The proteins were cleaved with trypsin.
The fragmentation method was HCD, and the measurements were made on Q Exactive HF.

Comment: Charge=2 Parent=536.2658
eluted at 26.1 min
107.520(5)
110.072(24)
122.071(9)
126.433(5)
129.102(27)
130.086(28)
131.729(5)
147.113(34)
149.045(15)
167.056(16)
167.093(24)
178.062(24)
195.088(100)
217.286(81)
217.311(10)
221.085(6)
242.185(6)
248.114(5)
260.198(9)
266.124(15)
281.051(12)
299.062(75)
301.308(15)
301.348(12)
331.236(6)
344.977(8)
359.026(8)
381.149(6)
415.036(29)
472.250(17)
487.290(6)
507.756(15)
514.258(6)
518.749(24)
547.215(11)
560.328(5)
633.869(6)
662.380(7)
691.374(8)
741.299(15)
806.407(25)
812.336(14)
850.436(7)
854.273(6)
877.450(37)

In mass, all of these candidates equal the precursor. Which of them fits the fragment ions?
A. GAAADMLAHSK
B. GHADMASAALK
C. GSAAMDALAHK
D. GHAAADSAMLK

Pick B, GHADMASAALK.

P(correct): 99%
Peaks accounted for: 147.11 [y1+ +K]; 260.20 [y2+ +L]; 331.24 [y3+ +A]; 691.37 [y7+]; 806.41 [y8+ +D]; 877.45 [y9+ +A]; 507.76 [y10++ +H]; 195.09 [b2+ +GH]; 266.12 [b3+ +A]; 381.15 [b4+ +D]; 741.30 [b8+]; 812.34 [b9+ +A]; 129.10 [y1-H2O+]; 130.09 [y1-NH3+]; 242.19 [y2-H2O+]; 248.11 [b3-H2O+]; 167.09 [a2+]; 110.07 [imm(H)]